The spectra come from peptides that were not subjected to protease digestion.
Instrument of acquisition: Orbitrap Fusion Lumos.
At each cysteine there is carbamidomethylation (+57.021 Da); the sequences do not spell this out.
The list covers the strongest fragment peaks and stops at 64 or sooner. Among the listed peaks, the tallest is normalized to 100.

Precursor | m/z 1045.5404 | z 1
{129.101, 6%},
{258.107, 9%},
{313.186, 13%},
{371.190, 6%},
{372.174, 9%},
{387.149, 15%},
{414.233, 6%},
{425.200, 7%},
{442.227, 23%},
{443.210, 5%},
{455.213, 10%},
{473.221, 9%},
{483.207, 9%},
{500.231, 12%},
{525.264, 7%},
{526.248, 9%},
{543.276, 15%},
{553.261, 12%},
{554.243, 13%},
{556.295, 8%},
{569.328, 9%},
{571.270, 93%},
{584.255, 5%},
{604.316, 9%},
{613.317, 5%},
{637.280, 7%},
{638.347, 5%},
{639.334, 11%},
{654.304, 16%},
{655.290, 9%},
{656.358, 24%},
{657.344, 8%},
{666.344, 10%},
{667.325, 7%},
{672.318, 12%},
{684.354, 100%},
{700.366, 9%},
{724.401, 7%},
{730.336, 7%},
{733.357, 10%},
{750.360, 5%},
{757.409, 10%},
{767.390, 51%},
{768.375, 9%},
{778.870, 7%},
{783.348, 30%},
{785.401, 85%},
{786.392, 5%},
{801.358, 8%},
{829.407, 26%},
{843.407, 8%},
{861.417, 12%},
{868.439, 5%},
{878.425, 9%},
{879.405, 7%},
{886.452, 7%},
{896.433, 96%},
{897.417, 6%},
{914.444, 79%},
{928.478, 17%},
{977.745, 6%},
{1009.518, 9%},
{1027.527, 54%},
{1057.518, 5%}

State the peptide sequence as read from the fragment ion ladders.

A neutral mass of 1044.533 Da follows from the precursor at m/z 1045.5404 with charge 1+.

y series from the C-terminal end, starting value H2O + H+ (19.018):
y? 604.316: +585.298 = residues left unassigned
y? 733.357: +129.041 = E
y? 861.417: +128.060 = Q
Beyond the last y ion, up to the whole peptide (MH+): 184.12 = a gap that fits A + L/I (order open)

The b series goes from the N-terminus, and its starting value is a proton (1.007):
b? 313.186: +312.179 = residues left unassigned
b? 442.227: +129.041 = E
b? 571.270: +129.043 = E
b? 684.354: +113.084 = L/I
b? 785.401: +101.047 = T
b? 914.444: +129.043 = E
From the final b ion to the full peptide (MH+, water subtracted): 113.09 = L/I

Reading, N- to C-terminus: {184.12}QEELTEL (unresolved stretches are given as masses). L stands for leucine or isoleucine, which have the same mass.

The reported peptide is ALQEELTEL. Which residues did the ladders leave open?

184.12 Da is AL, whose residues add up to 184.121.
The whole peptide comes to 1044.534 Da, against 1044.533 measured.

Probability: 99%
Interpreted peaks: int. QE = 258.107 | b3 = 313.186 | int. LQE = 371.190 | int. EEL = 372.174 | int. QEE = 387.149 | a4 = 414.233 | b4-NH3 = 425.200 | b4 = 442.227 | int. EELT = 473.221 | int. LQEE = 500.231 | a5 = 543.276 | b5-H2O = 553.261 | b5-NH3 = 554.243 | b5 = 571.270 | y5 = 604.316 | a6 = 656.358 | b6-H2O = 666.344 | b6-NH3 = 667.325 | b6 = 684.354 | y6 = 733.357 | a7 = 757.409 | b7-H2O = 767.390 | b7-NH3 = 768.375 | b7 = 785.401 | y7-H2O = 843.407 | y7 = 861.417 | a8 = 886.452 | b8-H2O = 896.433 | b8-NH3 = 897.417 | b8 = 914.444 | precursor-H2O = 1027.527